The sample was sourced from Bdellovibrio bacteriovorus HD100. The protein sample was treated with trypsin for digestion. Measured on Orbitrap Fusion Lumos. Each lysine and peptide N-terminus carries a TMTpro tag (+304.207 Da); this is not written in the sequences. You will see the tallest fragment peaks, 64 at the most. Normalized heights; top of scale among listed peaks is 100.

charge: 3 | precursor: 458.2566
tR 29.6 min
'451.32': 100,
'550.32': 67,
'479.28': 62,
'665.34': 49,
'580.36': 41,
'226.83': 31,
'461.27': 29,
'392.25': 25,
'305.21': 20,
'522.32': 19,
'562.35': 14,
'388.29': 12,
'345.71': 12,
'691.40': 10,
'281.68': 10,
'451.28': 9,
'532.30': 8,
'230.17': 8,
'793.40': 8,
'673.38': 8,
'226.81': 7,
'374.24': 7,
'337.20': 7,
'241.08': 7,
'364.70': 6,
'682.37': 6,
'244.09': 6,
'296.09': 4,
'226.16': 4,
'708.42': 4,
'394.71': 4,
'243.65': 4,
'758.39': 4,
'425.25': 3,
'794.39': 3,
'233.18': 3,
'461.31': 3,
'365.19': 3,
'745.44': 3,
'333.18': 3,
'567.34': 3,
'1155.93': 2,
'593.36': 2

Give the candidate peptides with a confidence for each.
SSADQEK (very strong, 99%)

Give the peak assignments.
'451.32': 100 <y1>,
'550.32': 67 <b3>,
'479.28': 62 <b2>,
'665.34': 49 <b4>,
'580.36': 41 <y2>,
'226.83': 31 <unknown>,
'461.27': 29 <b2-H2O>,
'392.25': 25 <b1>,
'305.21': 20 <whole tag>,
'522.32': 19 <a3>,
'562.35': 14 <y2-H2O>,
'388.29': 12 <unknown>,
'345.71': 12 <y3-H2O^2+>,
'691.40': 10 <y3-NH3>,
'281.68': 10 <y2-H2O^2+>,
'451.28': 9 <a2>,
'532.30': 8 <b3-H2O>,
'230.17': 8 <unknown>,
'793.40': 8 <b5>,
'673.38': 8 <unknown>,
'226.81': 7 <unknown>,
'374.24': 7 <unknown>,
'337.20': 7 <unknown>,
'241.08': 7 <unknown>,
'364.70': 6 <unknown>,
'682.37': 6 <unknown>,
'244.09': 6 <internal DQ>,
'296.09': 4 <unknown>,
'226.16': 4 <y1^2+>,
'708.42': 4 <y3>,
'394.71': 4 <unknown>,
'243.65': 4 <unknown>,
'758.39': 4 <unknown>,
'425.25': 3 <unknown>,
'794.39': 3 <unknown>,
'233.18': 3 <unknown>,
'461.31': 3 <unknown>,
'365.19': 3 <unknown>,
'745.44': 3 <unknown>,
'333.18': 3 <unknown>,
'567.34': 3 <unknown>,
'1155.93': 2 <unknown>,
'593.36': 2 <unknown>

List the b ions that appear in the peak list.
b1, b2, b3, b4 and b5.

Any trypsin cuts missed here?
None.